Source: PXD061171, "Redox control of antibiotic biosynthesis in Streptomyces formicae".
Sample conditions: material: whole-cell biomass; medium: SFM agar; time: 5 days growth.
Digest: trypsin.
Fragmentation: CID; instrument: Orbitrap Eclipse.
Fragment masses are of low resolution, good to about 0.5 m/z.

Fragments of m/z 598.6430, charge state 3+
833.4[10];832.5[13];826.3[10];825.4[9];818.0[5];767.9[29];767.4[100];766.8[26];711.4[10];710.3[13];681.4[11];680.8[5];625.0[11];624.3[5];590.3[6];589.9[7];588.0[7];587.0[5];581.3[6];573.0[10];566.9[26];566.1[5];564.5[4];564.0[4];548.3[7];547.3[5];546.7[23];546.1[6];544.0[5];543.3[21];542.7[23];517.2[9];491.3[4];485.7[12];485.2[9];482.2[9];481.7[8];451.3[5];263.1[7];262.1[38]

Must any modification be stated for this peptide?
Yes. To report: a TMTpro tag on the N-terminus.

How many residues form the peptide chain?
Residue count: 12.

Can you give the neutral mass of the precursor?
Mass (neutral) 1792.907 Da, computed as (m/z − 1.00728) × 3.

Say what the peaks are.
y2 262.1
y6 710.3
y7 825.4
y8++ 482.2
y9++ 546.7
b4 832.5
b5++ 485.7
b6++ 542.7
b7++ 624.3
b8++ 681.4
b10++ 767.4

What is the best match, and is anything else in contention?
  (+304.21)-LVWEHDYLGDSR [very high]

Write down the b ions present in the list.
b4, b5, b6, b7, b8 and b10.

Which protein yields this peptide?
Putative two-component system response regulator (KY5_5036c, A0A291QEZ7), residues 180 to 191; it is shared, with other genes numbering 1.